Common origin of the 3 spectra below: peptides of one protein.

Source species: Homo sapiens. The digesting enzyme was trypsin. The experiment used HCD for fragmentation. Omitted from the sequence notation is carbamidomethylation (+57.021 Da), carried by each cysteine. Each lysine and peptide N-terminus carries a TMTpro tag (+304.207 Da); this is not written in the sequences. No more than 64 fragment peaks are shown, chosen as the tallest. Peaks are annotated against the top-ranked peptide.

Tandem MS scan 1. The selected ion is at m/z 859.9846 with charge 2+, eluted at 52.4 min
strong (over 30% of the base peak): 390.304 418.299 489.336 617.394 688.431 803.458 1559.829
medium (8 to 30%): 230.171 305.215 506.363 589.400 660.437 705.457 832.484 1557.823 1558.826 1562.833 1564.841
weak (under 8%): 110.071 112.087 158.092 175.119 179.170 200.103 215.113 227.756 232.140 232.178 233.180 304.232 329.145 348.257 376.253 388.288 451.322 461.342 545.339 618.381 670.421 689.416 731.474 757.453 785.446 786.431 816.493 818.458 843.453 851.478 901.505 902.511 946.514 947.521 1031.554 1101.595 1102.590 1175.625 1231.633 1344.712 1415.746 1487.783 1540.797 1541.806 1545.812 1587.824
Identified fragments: 112.087 imm R-NH3, 158.092 y1-NH3, 175.119 y1, 215.113 y2-NH3, 232.140 y2, 305.215 cleaved tag, 348.257 a1, 376.253 b1, 461.342 a2, 489.336 b2, 545.339 y5, 618.381 b3, 689.416 b4, 818.458 b5, 851.478 p-NH3^2, 901.505 y8, 946.514 b6, 947.521 b6 M+1, 1101.595 y10
Likeliest peptide: ALEAEQVEITVGR, probability 0.99

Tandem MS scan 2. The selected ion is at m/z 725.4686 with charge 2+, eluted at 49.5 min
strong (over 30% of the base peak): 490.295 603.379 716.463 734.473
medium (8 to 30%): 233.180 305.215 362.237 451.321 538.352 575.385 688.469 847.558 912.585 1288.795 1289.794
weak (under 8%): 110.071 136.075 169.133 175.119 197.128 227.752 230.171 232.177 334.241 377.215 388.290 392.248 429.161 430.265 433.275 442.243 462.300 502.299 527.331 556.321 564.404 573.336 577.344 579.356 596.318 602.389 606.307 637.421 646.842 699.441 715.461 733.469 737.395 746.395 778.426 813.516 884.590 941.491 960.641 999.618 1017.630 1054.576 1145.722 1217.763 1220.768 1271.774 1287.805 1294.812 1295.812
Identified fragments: 169.133 internal PV-CO, 197.128 internal PV, 305.215 cleaved tag, 334.241 a1, 362.237 b1, 451.321 y1, 462.300 a2, 490.295 b2, 538.352 y2, 575.385 a3, 603.379 b3, 637.421 y3, 688.469 a4, 699.441 b4-NH3, 716.463 b4, 734.473 y4, 813.516 b5, 847.558 y5, 884.590 a6, 912.585 b6, 960.641 y6, 999.618 b7
Likeliest peptide: GQLLPVSK, probability 0.99

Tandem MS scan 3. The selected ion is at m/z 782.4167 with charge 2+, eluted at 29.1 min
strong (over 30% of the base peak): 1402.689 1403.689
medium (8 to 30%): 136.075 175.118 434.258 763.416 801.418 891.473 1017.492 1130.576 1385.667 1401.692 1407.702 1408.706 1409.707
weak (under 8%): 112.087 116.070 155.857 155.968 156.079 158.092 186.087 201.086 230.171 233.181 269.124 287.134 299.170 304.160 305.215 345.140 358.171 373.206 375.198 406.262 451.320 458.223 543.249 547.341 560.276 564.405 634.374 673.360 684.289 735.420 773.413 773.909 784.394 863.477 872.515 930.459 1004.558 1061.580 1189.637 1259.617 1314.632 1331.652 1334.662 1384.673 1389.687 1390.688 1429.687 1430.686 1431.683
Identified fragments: 112.087 imm R-NH3, 158.092 y1-NH3, 175.118 y1, 287.134 y2-NH3, 299.170 internal QLG, 304.160 y2, 305.215 cleaved tag, 345.140 internal SEQ, 358.171 y3-NH3, 375.198 y3, 406.262 a1, 434.258 b1, 458.223 internal LSEQ, 543.249 y5-NH3, 547.341 b2, 560.276 y5, 634.374 b3, 673.360 y6, 735.420 a4, 763.416 b4, 773.413 p-H2O^2, 773.909 p-NH3^2, 784.394 y7-NH3, 801.418 y7, 863.477 a5, 891.473 b5, 930.459 y8, 1004.558 b6, 1017.492 y9, 1061.580 b7, 1130.576 y10, 1189.637 b8
Likeliest peptide: ELSEQLGQAER, probability 0.99

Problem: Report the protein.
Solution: Epiplakin (EPPK1, P58107).